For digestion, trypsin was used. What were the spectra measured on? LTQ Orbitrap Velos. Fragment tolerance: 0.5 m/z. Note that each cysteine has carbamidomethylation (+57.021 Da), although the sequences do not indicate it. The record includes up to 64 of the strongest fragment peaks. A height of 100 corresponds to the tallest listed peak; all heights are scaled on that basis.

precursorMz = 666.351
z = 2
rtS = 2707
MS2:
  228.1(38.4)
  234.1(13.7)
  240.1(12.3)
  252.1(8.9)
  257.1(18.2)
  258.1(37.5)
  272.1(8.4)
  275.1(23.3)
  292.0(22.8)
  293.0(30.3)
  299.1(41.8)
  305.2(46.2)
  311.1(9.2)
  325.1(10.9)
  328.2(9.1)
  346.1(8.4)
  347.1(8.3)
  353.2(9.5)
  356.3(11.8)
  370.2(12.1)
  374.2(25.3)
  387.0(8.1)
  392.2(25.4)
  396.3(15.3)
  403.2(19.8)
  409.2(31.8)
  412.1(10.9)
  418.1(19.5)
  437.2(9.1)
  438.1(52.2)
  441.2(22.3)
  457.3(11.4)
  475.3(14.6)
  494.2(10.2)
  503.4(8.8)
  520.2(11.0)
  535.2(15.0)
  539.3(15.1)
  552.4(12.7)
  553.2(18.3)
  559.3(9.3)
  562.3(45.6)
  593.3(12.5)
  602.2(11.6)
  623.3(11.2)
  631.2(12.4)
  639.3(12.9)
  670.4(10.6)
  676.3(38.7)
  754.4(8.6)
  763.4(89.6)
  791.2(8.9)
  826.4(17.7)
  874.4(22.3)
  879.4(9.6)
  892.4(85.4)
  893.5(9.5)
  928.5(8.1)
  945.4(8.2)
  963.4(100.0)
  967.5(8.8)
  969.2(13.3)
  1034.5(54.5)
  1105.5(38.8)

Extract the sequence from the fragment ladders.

The 2+ precursor ion, m/z 666.351, has neutral mass 1330.687 Da.

Starting from water plus a proton (19.018), the y series reads from the C-terminus:
y2 234.1: +215.1 = a gap (could be K/Q + S, or N + T, in either order)
y3 305.2: +71.1 = A
y4 418.1: +112.9 = L/I
y5 475.3: +57.2 = G
y6 562.3: +87.0 = S
y7 676.3: +114.0 = N
y8 763.4: +87.1 = S
End of the y ladder to MH+: 568.3 = an unread stretch

Series: b; read from: N-terminus; start: a proton (1.007):
b2 228.1: +227.1 = a gap (could be A + R, or K/Q + V, or L/I + N, in either order)
b3 299.1: +71.0 = A
b4 370.2: +71.1 = A
b5 441.2: +71.0 = A

Given the precursor mass, the b ion at 441.2 and the y ion at 763.4 break bonds that are 128.1 apart: K/Q

These singly charged ions give only part of the sequence: (227.1 Da)AAA(K/Q)SNSGLA(215.1 Da). Read L as L or I.

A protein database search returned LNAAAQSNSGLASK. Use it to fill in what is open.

The gap of 227.1 is LN, calculated 227.127.
The gap of 215.1 is SK, calculated 215.127.
Calculated mass 1330.684 Da; observed 1330.687 Da.

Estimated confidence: 99%
Peak labels: 228.1 -> b2; 234.1 -> y2; 299.1 -> b3; 305.2 -> y3; 353.2 -> b4-NH3; 370.2 -> b4; 418.1 -> y4; 441.2 -> b5; 475.3 -> y5; 562.3 -> y6; 639.3 -> b7-NH3; 676.3 -> y7; 763.4 -> y8; 874.4 -> y9-NH3